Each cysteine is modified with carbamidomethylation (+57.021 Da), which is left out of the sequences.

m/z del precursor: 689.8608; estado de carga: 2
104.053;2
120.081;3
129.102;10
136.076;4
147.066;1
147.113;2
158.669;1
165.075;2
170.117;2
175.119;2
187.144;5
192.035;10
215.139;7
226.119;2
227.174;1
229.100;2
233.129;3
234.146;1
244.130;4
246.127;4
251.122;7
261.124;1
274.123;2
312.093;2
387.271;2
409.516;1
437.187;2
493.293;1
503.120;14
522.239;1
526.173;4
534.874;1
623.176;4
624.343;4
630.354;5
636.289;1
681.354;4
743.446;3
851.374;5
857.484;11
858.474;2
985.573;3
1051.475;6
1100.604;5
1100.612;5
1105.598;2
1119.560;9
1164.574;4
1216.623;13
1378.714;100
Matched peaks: 104.053 immonium M, 120.081 immonium F, 175.119 y1, 251.122 a2, 387.271 y3, 493.293 y8 2+, 522.239 b4, 624.343 y10 2+, 630.354 y5, 681.354 prec-NH3 2+, 743.446 y6, 857.484 y7, 985.573 y8, 1100.604 y9, 1378.714 prec
What it could be: {"MFDKNLQDLVR": "very strong, 99%"}
Modified residues: none | Calculated mass: 1377.7075 Da | Error: -0.3 ppm | Intensity explained: 53% | Cleavages seen: 8 of 10 | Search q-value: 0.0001 | Protein match: AP-3 complex subunit delta-1 (AP3D1, O14617) | Protein positions: 13-23 | Taxon: Homo sapiens

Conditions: Organism of origin: Homo sapiens. Experimental condition: strain: HCT116; material: cells; treatment: DSP crosslinking; extract: immunoprecipitation, on-bead tryptic digest. Proteins were cut into peptides with trypsin. The peptides were measured on Q Exactive Plus. Peaks come from MaxQuant's processed lists, in which most multiply charged fragments are given as 1+.